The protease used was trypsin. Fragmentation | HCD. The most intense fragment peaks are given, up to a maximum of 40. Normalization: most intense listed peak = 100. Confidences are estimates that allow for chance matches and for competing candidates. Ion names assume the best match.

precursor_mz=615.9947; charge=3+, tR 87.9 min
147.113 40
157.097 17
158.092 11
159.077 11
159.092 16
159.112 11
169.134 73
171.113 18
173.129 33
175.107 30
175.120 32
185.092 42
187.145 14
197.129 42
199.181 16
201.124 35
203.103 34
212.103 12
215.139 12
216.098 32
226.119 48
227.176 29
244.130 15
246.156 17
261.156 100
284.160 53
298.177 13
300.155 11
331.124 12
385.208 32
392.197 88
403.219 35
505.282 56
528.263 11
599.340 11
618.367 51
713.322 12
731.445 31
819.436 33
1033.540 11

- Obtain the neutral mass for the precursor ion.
  First m/z − 1.00728, then × 3: 1844.962 Da.

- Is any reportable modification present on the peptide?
  No modification to report.

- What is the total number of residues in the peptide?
  It contains 17 residues.

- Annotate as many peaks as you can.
  147.113 → y1
261.156 → y2
392.197 → y3
505.282 → y4
618.367 → y5
731.445 → y6
203.103 → b2
403.219 → b4
599.340 → b6
244.130 → y2-NH3
185.092 → b2-H2O
284.160 → b3-H2O
385.208 → b4-H2O
175.107 → a2
169.134 → int(PV-CO)
173.129 → int(TV-CO)
197.129 → int(PV)
199.181 → int(LL-CO)
201.124 → int(TV)
216.098 → int(SQ)
227.176 → int(LL)
298.177 → int(VTP)
300.155 → int(DAL)
331.124 → int(SQD)

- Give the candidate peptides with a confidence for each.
  TTVTPVSQDDALLLMNK, 0.99

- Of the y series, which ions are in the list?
  y1, y2, y3, y4, y5 and y6.

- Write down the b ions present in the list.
  b2, b4 and b6.

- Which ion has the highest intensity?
  m/z 261.156 is identified as y2, representing the last 2 residues (NK), charge 1+.

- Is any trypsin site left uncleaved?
  None.